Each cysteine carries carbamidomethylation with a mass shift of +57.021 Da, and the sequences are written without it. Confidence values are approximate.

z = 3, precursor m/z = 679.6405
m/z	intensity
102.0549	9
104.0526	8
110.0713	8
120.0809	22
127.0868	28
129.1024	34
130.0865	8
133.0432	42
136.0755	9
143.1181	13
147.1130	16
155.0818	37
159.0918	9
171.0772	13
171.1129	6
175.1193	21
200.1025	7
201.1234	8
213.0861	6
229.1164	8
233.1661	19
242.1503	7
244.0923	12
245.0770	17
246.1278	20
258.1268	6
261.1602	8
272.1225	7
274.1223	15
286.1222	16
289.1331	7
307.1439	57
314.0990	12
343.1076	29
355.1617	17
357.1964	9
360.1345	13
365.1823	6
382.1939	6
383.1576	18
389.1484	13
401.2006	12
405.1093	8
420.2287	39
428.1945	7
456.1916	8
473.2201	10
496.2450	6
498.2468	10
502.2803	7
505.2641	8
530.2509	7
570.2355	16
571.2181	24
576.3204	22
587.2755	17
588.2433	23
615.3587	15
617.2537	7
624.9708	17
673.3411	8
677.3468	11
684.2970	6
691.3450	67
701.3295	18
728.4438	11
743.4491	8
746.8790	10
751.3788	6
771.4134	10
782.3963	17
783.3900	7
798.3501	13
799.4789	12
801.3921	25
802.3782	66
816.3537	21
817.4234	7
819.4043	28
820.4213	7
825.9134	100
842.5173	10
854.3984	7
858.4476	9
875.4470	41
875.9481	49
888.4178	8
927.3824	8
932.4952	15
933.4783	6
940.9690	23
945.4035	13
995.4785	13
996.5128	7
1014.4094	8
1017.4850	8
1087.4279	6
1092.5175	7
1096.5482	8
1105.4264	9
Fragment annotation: 147.11 -> y(1)+ | 307.14 -> y(2)+ | 420.23 -> y(3)+ | 576.32 -> y(5)+ | 691.35 -> y(6)+ | 819.40 -> y(7)+ | 932.50 -> y(8)+ | 1092.52 -> y(9)+ | 200.10 -> b(2)+ | 360.13 -> b(3)+ | 473.22 -> b(4)+ | 588.24 -> b(5)+ | 701.33 -> b(6)+ | 816.35 -> b(7)+ | 945.40 -> b(8)+ | 1105.43 -> b(9)+ | 129.10 -> y(1)-H2O+ | 130.09 -> y(1)-NH3+ | 289.13 -> y(2)-H2O+ | 802.38 -> y(7)-NH3+ | 343.11 -> b(3)-NH3+ | 456.19 -> b(4)-NH3+ | 570.24 -> b(5)-H2O+ | 571.22 -> b(5)-NH3+ | 684.30 -> b(6)-NH3+ | 798.35 -> b(7)-H2O+ | 927.38 -> b(8)-H2O+ | 1087.43 -> b(9)-H2O+ | 272.12 -> internal-N(+0.98)GV | 389.15 -> internal-CID | 405.11 -> internal-DEC | 102.05 -> immonium E | 133.04 -> immonium C(cam)
Leading candidate: QACIDIDECIQN(+0.98)GVLCK
Confidence: 99%
Modified residues: deamidation on N12; Chemical formula: C82H137N23O31S3; Calculated monoisotopic mass: 2035.9013 Da; Precursor error: -0.8 ppm; Intensity explained: 42%; Cleavages seen: 14 of 16; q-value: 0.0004

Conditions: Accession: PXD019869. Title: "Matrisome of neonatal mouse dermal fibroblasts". The origin of the sample is Mus musculus. The study compares the protein composition of extracellular matrices deposited in vitro by neonatal mouse dermal fibroblasts from wild-type, Spag17 heterozygous and Spag17 knockout mice. Cell-derived matrices were decellularized and analysed by label-free LC-MS/MS proteomics. Sample details: material: extracellular matrix deposited by neonatal dermal fibroblasts; genotype: wild type; extract: decellularized matrix, urea solubilized, deglycosylated, Lys-C/trypsin digest. enzyme=trypsin. Tandem mass spectra were obtained on LTQ Orbitrap Velos.